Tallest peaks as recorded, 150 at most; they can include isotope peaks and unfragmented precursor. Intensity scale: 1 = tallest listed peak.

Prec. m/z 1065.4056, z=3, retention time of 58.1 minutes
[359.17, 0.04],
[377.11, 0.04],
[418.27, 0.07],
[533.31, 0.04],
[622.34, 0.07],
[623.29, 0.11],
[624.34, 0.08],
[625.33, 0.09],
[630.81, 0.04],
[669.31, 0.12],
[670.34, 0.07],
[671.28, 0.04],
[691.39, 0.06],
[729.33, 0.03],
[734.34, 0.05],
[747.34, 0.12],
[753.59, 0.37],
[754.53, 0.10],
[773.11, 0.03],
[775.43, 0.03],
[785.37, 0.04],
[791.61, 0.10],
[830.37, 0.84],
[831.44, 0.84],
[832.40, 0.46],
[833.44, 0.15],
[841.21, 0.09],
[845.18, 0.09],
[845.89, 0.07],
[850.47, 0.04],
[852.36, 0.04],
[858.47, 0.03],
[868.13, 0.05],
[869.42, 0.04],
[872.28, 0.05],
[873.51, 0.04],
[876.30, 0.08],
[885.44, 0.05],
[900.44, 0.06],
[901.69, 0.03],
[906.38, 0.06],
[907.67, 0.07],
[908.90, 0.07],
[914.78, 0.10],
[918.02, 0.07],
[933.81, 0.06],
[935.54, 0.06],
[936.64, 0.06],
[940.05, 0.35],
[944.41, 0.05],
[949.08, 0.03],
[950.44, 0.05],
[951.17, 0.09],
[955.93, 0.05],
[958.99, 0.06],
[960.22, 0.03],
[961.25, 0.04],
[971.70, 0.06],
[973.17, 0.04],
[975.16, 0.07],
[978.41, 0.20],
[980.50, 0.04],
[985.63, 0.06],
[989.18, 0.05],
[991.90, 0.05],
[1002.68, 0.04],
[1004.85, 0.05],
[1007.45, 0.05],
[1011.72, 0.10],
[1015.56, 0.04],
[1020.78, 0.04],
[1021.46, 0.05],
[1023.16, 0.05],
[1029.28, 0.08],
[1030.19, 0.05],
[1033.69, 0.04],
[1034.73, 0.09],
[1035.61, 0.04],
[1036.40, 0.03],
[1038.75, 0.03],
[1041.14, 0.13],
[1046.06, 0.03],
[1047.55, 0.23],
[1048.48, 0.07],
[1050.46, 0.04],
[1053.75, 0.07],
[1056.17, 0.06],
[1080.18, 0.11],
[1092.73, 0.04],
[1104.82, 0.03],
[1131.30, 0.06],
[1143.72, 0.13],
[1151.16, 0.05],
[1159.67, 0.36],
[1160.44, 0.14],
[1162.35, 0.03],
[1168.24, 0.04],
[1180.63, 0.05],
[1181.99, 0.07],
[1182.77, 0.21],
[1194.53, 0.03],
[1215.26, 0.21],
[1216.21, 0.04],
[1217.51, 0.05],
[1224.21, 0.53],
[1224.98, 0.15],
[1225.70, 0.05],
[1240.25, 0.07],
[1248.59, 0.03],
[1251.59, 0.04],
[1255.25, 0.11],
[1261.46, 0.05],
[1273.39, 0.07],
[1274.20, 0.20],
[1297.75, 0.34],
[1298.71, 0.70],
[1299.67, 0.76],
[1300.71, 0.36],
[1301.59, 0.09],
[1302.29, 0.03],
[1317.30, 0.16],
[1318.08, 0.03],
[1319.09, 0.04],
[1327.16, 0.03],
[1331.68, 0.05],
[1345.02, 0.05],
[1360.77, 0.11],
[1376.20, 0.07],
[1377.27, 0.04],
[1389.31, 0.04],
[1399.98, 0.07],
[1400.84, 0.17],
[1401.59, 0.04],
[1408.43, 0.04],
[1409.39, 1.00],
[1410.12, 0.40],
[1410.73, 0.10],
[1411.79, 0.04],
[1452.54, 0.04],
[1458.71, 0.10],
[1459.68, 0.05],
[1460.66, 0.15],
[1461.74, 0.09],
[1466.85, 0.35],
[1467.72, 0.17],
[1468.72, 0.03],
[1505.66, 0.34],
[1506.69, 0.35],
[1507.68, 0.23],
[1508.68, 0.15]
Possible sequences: {"C[Carbamidomethyl]TDPSSVEGTC[Carbamidomethyl]EEC[Carbamidomethyl]SIDEDC[Carbamidomethyl]KSN[Deamidated]N[Deamidated]GRW": 0.50, "C[Carbamidomethyl]TDPSSVEGTC[Carbamidomethyl]EEC[Carbamidomethyl]SIDEDC[Carbamidomethyl]KSNN[Deamidated]GRW selected as M+1": 0.10, "other": 0.40}
A deamidated peptide is hard to tell from a heavier isotope of the unmodified one.
Explained peaks (first sequence):
b3 377.11
y3 418.27
y4 533.31
b7 747.34
b15-H2O++ 841.21
b8 876.30
y24+++ 940.05
y25+++ 978.41
b18++ 1029.28
y19++ 1159.67
b11 1194.53
y20++ 1224.21
y21++ or b22++ 1274.20
y24++ 1409.39
b13 1452.54
y25++ 1466.85

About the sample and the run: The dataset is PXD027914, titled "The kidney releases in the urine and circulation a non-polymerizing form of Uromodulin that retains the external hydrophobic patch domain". Sample origin: Homo sapiens. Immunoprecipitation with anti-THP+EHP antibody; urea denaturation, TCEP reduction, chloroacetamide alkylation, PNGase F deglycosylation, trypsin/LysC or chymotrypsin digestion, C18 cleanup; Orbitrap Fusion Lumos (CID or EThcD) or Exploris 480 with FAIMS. Conditions of this sample: method: Orbitrap Fusion Lumos, chymotrypsin digest, CID. The sample was digested using chymotrypsin. The peptide ions were fragmented by CID. MS2 resolution: low (0.5 m/z tolerance).